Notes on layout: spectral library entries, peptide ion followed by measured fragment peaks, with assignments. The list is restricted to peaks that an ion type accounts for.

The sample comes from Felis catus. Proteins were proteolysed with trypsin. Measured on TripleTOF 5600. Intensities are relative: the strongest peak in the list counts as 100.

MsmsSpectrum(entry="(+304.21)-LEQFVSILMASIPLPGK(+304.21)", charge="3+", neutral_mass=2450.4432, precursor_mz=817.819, mz=[303.20,316.17,418.29,451.32,508.34,547.35,605.39,675.40,718.49,815.52,822.46,921.53,990.56,1008.57,1103.65,1121.66,1234.72], intensity=[9.2,10.0,18.2,23.2,12.0,8.1,100.0,41.5,7.5,61.4,34.1,6.9,18.2,29.2,39.4,35.3,21.1], assignment=["y3 2+","int LMA","b1","y1","y2","b2","y3","b3","y4","y5","b4","b5","b6-H2O","b6","b7-H2O","b7","b8"])
Match confidence: 99%

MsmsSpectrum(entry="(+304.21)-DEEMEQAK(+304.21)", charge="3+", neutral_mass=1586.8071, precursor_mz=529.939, mz=[104.05,305.22,420.25,451.31,521.28,522.36,549.29,678.32,809.38], intensity=[9.1,15.1,32.2,26.2,11.1,31.2,41.6,100.0,26.5], assignment=["immonium M","whole tag","b1","y1","a2","y2","b2","b3","b4"])
Match confidence: 99%